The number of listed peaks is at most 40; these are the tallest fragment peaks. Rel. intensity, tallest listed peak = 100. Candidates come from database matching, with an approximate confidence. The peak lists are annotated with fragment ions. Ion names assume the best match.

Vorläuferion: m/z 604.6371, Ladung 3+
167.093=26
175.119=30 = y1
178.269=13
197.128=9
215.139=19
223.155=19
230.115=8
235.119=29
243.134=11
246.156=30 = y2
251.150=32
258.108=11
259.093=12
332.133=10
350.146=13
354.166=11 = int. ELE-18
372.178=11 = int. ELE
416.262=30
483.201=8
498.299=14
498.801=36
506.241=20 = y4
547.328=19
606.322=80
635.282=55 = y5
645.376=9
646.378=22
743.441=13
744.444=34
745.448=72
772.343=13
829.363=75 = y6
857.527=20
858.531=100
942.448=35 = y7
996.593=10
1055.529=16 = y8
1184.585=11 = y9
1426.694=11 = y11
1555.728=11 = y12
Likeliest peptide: KQELEEILH(cam)EMEAR
Est. probability: 75%
Other candidates: anything else (25%)

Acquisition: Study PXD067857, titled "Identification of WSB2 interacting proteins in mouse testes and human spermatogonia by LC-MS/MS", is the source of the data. The study's record names Homo sapiens and Mus musculus. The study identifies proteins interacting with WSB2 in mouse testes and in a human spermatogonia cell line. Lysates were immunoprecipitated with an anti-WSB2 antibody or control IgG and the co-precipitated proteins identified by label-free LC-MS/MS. Experimental condition: material: testis lysate; treatment: control IgG pull-down. Enzyme: trypsin. Mass spectrometer used: Orbitrap Fusion Lumos. Charge deconvolution was applied to those fragments whose charge was readable.